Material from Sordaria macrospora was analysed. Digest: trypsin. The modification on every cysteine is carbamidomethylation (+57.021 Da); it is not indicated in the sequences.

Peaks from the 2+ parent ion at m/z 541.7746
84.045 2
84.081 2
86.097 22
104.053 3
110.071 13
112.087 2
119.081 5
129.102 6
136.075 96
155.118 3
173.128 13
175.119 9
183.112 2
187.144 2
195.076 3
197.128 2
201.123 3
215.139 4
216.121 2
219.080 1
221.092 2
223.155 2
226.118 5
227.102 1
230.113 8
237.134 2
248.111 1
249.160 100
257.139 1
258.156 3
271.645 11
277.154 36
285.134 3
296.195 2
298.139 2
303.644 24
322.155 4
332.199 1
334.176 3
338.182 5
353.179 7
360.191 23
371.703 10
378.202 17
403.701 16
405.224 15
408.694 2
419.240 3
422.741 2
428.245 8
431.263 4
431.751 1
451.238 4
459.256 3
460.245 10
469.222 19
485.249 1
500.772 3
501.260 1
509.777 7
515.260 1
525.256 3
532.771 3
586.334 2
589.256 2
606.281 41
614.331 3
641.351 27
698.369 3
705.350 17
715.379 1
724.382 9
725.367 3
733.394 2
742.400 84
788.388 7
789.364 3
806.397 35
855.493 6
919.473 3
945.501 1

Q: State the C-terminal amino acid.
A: R, arginine.

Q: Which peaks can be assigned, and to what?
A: 86.097 (imm(L/I)) | 104.053 (imm(M)) | 110.071 (imm(H)) | 112.087 (imm(R-NH3)) | 136.075 (imm(Y)) | 173.128 (int TV-CO) | 175.119 (y1) | 183.112 (int TV-H2O) | 187.144 (int LT-CO) | 197.128 (int LT-H2O) | 201.123 (int TV) | 215.139 (int LT) | 237.134 (int VH) | 249.160 (a2) | 257.139 (int HF-CO) | 258.156 (y2-CH4SO) | 271.645 (y4-CH4SO(2+)) | 277.154 (b2) | 285.134 (int HF) | 303.644 (y4(2+)) | 322.155 (y2) | 338.182 (int TVH) | 353.179 (y5(2+)) | 360.191 (b3-H2O) | 371.703 (y6-CH4SO(2+)) | 378.202 (b3) | 403.701 (y6(2+)) | 405.224 (y3-CH4SO) | 428.245 (y7-CH4SO(2+)) | 451.238 (y7-H2O(2+)) | 459.256 (b4-H2O) | 460.245 (y7(2+)) | 469.222 (y3) | 485.249 (int TVHF) | 509.777 (prec-CH4SO(2+)) | 532.771 (prec-H2O(2+)) | 586.334 (a5) | 589.256 (y4-NH3) | 606.281 (y4) | 614.331 (b5) | 641.351 (y5-CH4SO) | 705.350 (y5) | 742.400 (y6-CH4SO) | 788.388 (y6-H2O) | 789.364 (y6-NH3) | 806.397 (y6) | 919.473 (y7)

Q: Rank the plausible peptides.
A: YLTVHFM[Oxidation]R (confidence 99%)

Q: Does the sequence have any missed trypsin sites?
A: No, none.

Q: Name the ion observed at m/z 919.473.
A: The peak at m/z 919.473 is y7: the last 7 residues (LTVHFMR), charge 1+.

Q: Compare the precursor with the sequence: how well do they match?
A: -3.0 ppm, based on a calculated m/z of 541.7762.

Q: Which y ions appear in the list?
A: y1, y2, y3, y4, y5, y6 and y7.